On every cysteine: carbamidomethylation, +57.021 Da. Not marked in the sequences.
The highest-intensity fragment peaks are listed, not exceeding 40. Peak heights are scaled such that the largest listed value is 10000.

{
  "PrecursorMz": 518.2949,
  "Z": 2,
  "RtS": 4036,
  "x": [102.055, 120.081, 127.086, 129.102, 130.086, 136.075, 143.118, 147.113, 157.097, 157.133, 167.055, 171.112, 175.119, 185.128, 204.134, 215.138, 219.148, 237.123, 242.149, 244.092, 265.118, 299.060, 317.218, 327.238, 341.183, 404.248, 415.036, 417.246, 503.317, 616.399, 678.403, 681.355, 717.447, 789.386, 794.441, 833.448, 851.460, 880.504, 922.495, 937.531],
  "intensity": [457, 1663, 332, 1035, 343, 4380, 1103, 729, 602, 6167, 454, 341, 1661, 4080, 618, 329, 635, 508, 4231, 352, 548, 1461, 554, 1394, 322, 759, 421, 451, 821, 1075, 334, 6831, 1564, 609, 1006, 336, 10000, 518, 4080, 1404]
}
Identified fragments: y7 = 851.460, y5 = 681.355, a2 = 157.133, imm. Y = 136.075, b3 = 242.149, b2 = 185.128, y8 = 922.495, y1 = 175.119, internal GL-CO = 143.118, y6 = 794.441, internal YT = 265.118, internal YT-CO = 237.123, imm. E = 102.055, y3 = 417.246, internal GL = 171.112, y7-H2O = 833.448, internal TL = 215.138, y5++ = 341.183
Top candidate: LAGLYTLER
Assignment confidence: confident, 99%
Mods: none | Monoisotopic mass: 1034.5760 Da | Error: -0.8 ppm | Matched intensity: 73% | Species: Marchantia polymorpha | Stretches of unproven order: Y5-T6, L7-E8

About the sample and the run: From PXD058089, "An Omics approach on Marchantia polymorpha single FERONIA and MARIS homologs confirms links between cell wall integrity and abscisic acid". organism=Marchantia polymorpha. Sample conditions: run type: fraction series; material: thallus with rhizoids; pooled conditions: Tak-1, Tak-2, Mpfer-1, Mpmri-1; extract: strong cation exchange fractionation; fraction: SCX fraction 7. The enzyme used for digestion was trypsin. The instrument was Q Exactive Plus, and the fragmentation method was HCD.